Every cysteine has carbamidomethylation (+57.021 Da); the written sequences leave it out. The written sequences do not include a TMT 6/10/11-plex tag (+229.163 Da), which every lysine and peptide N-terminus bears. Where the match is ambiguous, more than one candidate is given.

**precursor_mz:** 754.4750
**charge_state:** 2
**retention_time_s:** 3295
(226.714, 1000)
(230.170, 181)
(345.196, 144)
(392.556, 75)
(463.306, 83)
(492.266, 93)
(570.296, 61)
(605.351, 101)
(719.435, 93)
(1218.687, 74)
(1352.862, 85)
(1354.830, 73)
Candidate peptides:
1. DFLLTLLSK | 99%
Modifications: only the fixed ones
Molecular formula: C66[13C]8H124N12[15N]2O18
Calculated mass: 1506.9427 Da
Cleavages seen: 4 of 8
Observed mass: 1506.935 Da
Fragment annotation: {"intact tag": 230.170, "b1": 345.196, "b3": 605.351, "b2": 492.266, "y2": 463.306}

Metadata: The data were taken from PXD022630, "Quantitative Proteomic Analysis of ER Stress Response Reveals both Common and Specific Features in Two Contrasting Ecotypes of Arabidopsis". Species: Arabidopsis thaliana. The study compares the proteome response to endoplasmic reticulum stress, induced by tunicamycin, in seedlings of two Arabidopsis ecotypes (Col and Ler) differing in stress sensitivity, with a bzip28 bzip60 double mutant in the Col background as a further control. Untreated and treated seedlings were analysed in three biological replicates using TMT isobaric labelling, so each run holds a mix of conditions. Whole 9-day-old seedlings treated 12 h with 5 µg/mL tunicamycin or untreated; urea lysis, TCA precipitation, trypsin digestion, TMT labelling, high-pH reverse-phase fractionation, nanoLC-MS/MS on Q Exactive Plus. Sample details: material: whole seedlings. The peptides result from digestion with trypsin. Fragmentation type: HCD.